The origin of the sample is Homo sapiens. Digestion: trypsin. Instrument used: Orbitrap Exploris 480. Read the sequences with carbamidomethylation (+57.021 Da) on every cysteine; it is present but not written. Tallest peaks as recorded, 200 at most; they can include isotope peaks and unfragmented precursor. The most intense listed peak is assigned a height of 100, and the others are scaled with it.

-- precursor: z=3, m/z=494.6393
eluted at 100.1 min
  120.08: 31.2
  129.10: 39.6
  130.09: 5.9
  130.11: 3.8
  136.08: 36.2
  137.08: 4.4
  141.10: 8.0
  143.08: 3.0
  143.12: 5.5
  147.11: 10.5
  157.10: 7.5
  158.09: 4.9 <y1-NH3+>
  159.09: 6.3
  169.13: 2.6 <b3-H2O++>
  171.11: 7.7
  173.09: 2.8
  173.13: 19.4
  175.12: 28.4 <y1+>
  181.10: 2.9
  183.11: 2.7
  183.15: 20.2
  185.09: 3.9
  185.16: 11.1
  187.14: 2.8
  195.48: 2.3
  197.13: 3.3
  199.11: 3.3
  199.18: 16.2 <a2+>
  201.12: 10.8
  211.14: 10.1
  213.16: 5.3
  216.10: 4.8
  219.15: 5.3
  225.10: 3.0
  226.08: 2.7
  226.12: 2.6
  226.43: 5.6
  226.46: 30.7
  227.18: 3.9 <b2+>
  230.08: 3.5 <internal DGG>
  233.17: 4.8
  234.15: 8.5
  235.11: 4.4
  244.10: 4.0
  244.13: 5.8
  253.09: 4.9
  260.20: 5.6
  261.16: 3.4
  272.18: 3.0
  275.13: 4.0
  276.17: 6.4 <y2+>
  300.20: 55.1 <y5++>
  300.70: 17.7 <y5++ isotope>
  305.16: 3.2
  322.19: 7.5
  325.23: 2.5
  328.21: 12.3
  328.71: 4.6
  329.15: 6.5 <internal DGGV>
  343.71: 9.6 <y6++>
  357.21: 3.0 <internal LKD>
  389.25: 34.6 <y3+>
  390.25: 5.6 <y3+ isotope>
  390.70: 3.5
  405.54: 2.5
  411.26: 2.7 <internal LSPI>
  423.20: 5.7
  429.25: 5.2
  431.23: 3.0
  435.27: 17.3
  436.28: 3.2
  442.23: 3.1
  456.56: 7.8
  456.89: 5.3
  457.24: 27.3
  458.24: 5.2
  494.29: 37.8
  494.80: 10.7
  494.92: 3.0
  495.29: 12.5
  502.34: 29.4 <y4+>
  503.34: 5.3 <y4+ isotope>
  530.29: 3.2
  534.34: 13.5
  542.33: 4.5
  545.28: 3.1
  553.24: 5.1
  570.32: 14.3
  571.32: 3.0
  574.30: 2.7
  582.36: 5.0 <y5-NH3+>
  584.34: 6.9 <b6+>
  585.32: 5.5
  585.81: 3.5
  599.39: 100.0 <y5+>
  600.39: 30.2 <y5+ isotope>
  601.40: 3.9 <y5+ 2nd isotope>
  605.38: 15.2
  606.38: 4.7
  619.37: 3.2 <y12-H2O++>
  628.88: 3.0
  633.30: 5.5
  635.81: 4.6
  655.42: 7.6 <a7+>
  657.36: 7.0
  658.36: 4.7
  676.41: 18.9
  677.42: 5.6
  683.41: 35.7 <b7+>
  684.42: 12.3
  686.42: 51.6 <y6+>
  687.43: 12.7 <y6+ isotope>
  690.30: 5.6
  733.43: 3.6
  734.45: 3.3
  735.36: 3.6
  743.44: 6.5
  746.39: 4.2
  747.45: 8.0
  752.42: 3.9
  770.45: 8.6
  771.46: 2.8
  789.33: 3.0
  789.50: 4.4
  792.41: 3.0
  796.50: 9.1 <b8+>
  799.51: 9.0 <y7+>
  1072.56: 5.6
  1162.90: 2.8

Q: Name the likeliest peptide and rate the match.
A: {"LLKDGGVLSPILTR": "99%"}

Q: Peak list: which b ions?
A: b2, b6, b7 and b8.

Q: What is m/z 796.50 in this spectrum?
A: m/z 796.50 is identified as b8+, representing the first 8 residues (LLKDGGVL), charge 1+.

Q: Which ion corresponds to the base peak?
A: At m/z 599.39 the ion is y5+, which denotes the last 5 residues (PILTR), charge 1+.